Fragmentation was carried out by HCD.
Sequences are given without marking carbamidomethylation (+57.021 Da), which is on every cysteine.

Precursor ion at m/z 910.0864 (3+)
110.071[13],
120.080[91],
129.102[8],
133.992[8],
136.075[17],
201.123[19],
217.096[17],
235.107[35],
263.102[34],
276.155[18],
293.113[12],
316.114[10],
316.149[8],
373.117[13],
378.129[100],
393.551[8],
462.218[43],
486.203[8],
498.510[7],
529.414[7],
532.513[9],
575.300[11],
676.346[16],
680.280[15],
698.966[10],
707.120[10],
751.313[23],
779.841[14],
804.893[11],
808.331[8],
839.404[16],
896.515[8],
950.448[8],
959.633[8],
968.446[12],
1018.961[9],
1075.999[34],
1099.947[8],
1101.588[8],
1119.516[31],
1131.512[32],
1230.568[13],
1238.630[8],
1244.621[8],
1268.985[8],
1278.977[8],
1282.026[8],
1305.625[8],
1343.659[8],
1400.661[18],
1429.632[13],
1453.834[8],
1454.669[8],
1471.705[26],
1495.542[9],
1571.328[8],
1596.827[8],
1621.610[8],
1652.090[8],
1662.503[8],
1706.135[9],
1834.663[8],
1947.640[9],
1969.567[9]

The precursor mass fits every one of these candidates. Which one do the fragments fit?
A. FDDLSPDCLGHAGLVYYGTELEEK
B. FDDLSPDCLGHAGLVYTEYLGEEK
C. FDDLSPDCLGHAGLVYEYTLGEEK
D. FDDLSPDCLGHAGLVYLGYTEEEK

Answer: C, FDDLSPDCLGHAGLVYEYTLGEEK.

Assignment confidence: near certain, 99%
Assignments: {"110.071": "H immonium", "120.080": "F immonium", "129.102": "y1-H2O", "136.075": "Y immonium", "201.123": "internal LS", "235.107": "a2", "263.102": "b2", "276.155": "y2", "293.113": "internal YE", "316.114": "internal GEE", "316.149": "internal DLS", "373.117": "internal PDC", "378.129": "b3", "462.218": "y4", "575.300": "y5", "676.346": "y6", "680.280": "internal PDCLGH", "804.893": "y14^2+", "839.404": "y7", "950.448": "y8-H2O", "968.446": "y8", "1018.961": "y18-NH3^2+", "1075.999": "y19^2+", "1119.516": "y20^2+", "1131.512": "y9", "1230.568": "y10", "1343.659": "y11", "1400.661": "y12", "1454.669": "y13-NH3", "1471.705": "y13"}